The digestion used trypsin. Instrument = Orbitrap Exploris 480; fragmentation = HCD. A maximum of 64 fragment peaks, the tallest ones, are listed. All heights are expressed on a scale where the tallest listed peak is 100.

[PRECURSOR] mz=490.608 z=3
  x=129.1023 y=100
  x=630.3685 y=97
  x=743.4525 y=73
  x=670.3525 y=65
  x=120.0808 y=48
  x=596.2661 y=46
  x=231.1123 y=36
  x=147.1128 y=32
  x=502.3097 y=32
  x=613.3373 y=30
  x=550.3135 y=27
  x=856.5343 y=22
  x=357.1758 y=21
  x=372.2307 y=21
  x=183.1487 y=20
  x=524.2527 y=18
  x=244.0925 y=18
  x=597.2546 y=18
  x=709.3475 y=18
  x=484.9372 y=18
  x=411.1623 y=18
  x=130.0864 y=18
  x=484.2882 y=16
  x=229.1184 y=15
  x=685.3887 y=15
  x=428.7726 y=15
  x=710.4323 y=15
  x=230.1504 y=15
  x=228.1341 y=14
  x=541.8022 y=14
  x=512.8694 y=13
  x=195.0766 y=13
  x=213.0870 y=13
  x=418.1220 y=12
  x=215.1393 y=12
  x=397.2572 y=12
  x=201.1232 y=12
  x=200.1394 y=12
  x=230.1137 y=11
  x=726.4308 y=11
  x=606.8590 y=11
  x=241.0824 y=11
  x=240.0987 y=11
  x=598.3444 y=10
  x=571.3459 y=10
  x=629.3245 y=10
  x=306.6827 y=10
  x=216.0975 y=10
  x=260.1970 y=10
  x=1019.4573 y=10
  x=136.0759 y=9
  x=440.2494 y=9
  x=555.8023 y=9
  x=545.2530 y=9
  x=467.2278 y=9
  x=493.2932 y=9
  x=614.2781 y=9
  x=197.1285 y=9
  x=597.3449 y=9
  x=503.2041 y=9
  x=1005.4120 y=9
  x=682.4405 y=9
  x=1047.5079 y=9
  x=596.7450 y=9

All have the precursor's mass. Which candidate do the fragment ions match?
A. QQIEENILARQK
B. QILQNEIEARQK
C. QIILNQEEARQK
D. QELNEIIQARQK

QELNEIIQARQK, listed as D. Tally of matched b and y ions: 2 for A, 3 for B, 3 for C and 11 for D.

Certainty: 0.99
Labelled peaks: 129.10 [y1-H2O], 130.09 [y1-NH3], 147.11 [y1], 200.14 [internal LN-CO], 216.10 [internal NE-CO], 228.13 [internal LN], 230.11 [a2], 240.10 [b2-H2O], 241.08 [b2-NH3], 244.09 [internal NE], 357.18 [internal ELN], 372.23 [y6^2], 428.77 [y7^2], 467.23 [b4-H2O], 484.29 [y8-H2O^2], 484.94 [parent-NH3^3], 493.29 [y8^2], 502.31 [y4], 541.80 [y9-NH3^2], 550.31 [y9^2], 596.27 [b5-H2O], 597.25 [b5-NH3], 598.34 [y10-NH3^2], 606.86 [y10^2], 613.34 [y5-NH3], 614.28 [b5], 630.37 [y5], 709.35 [b6-H2O], 726.43 [y6-NH3], 743.45 [y6], 856.53 [y7]